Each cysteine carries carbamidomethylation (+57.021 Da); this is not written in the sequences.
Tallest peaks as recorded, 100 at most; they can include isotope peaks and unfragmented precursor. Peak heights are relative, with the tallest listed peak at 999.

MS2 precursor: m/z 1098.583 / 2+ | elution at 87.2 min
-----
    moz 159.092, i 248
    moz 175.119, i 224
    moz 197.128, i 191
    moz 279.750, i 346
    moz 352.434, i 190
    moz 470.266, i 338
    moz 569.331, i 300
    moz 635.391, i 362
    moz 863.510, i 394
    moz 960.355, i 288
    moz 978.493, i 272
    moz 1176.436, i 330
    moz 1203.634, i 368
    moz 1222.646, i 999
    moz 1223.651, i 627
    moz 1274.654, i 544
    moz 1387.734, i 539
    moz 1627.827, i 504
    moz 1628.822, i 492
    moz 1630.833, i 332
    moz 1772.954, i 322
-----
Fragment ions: 1222.646 = y10, 1223.651 = y10 isotope, 1627.827 = y13, 1628.822 = y13 isotope, 863.510 = y7, 635.391 = y5, 569.331 = b6, 175.119 = y1, 197.128 = b2
Best candidate: VPTTGIIEYPFDLDSIIFR, probability 0.90
Mods: none
Molecular formula: C104H158N22O30
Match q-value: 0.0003
From protein: Guanine nucleotide-binding protein subunit alpha (RRG08_058861, A0AAE1CPV6)
Protein's organism: Elysia crispata
Residues the ladder does not order: V1-P2, T3-I6, I7-Y9, P10-D12, L13-D14, S15-F18

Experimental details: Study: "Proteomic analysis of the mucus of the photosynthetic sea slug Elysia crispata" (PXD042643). Species sampled: Elysia crispata. Sample details: material: mucus; time: adult. Protein digestion was performed with trypsin. Instrument: Q Exactive, HCD.